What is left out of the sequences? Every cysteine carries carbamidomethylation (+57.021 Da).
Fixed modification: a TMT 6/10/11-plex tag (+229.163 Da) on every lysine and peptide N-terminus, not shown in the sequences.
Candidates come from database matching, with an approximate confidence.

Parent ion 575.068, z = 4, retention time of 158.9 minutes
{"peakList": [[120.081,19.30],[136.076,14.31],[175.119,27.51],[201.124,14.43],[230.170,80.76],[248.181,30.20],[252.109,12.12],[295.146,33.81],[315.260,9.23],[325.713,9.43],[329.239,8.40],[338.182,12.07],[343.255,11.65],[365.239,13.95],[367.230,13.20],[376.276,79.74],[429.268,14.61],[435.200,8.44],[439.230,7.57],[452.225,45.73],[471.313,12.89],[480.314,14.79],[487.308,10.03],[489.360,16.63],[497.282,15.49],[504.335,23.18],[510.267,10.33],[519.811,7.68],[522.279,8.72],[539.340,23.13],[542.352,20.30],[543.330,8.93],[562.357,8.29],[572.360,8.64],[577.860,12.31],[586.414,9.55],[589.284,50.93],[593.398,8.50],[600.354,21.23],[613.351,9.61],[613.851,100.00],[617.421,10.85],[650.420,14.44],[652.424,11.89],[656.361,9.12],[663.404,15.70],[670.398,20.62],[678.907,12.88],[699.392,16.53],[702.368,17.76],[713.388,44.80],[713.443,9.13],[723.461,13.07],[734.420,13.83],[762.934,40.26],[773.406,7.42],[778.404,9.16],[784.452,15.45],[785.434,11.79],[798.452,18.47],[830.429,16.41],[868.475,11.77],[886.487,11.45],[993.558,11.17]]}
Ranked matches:
* LGAELIREDIQGALHNYR, 99%
Mods: only the fixed ones; Monoisotopic mass: 2296.2491 Da; Bonds covered: 13 of 17; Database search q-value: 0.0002; From protein: Epidermal growth factor receptor kinase substrate 8-like protein 1 (EPS8L1, Q8TE68); Position in protein: 142-159; Protein's organism: Homo sapiens
Fragment assignments:
  175.119 y(1)
  338.182 y(2)
  452.225 y(3)
  589.284 y(4)
  295.146 y(4)^2
  702.368 y(5)
  773.406 y(6)
  830.429 y(7)
  343.255 b(1)
  471.313 b(3)
  600.354 b(4)
  713.443 b(5)
  613.851 b(9)^2
  670.398 b(10)^2
  734.420 b(11)^2
  762.934 b(12)^2
  798.452 b(13)^2
  435.200 y(3)-NH3
  315.260 a(1)
  572.360 a(4)
  136.076 immonium Y
  230.170 cleaved tag

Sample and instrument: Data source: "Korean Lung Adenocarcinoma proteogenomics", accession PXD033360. Species: Homo sapiens. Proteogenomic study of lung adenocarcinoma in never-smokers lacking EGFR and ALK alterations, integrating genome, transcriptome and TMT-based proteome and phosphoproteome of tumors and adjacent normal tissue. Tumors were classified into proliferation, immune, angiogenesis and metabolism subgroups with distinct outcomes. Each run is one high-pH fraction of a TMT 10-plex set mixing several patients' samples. For digestion, trypsin was used. Fragmentation was carried out by HCD, with Q Exactive as the instrument.